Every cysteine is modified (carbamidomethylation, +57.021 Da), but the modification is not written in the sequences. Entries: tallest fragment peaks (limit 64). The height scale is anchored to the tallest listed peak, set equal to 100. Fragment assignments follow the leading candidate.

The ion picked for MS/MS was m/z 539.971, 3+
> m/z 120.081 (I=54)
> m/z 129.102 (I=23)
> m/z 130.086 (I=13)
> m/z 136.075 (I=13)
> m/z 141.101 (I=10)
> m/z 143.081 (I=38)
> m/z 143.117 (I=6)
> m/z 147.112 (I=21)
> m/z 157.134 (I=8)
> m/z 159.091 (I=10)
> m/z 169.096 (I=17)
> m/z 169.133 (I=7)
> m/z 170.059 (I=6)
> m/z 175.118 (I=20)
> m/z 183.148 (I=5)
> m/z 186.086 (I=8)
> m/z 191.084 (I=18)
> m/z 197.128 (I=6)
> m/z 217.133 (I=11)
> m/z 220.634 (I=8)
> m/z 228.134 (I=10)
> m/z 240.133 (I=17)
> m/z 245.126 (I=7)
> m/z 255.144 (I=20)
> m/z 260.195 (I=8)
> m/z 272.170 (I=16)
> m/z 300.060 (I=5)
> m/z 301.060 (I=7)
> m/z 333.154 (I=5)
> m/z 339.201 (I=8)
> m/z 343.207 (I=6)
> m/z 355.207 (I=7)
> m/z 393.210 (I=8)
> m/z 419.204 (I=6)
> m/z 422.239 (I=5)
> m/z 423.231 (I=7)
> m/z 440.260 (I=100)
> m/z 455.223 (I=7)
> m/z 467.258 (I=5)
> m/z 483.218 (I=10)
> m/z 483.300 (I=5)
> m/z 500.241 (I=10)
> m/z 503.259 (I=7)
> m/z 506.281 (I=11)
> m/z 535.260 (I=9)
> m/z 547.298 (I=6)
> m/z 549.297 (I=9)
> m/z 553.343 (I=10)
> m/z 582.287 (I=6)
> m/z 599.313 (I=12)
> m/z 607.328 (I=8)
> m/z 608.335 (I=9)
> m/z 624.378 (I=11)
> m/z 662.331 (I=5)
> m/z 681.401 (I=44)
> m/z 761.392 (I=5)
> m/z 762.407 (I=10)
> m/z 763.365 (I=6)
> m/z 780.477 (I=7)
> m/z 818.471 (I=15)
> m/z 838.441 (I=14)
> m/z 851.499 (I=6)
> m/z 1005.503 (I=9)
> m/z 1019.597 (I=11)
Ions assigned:
175.12  y1 +R
272.17  y2 +P
343.21  y3 +A
440.26  y4 +P
220.63  y4(2+)
553.34  y5 +I
624.38  y6 +A
681.40  y7 +G
780.48  y8 +V
851.50  y9 +A
1019.60  y11 +PA
500.24  b6
599.31  b7 +V
838.44  b10 +PAA
255.14  y2-NH3
423.23  y4-NH3
169.10  b2-H2O
240.13  b3-H2O
483.22  b6-NH3
582.29  b7-NH3
143.08  internal AA
169.13  internal VP-CO
186.09  internal NA
197.13  internal VP
228.13  internal AVG
339.20  internal AVPA
467.26  internal PAAVGA
Hits:
#1 VSAGNAVPAAVGAIPAPR (confidence 99%)
Modifications: none | Calculated monoisotopic mass: 1616.8998 Da | Intensity explained: 54% | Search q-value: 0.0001 | Observed mass: 1616.891 Da

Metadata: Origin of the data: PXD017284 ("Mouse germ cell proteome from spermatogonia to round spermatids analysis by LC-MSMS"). Biological source: Mus musculus. Recorded for this sample: material: male germ cells; fraction: fraction 5. Cleavage enzyme: trypsin. MS2 spectra: HCD, acquired on Q Exactive HF.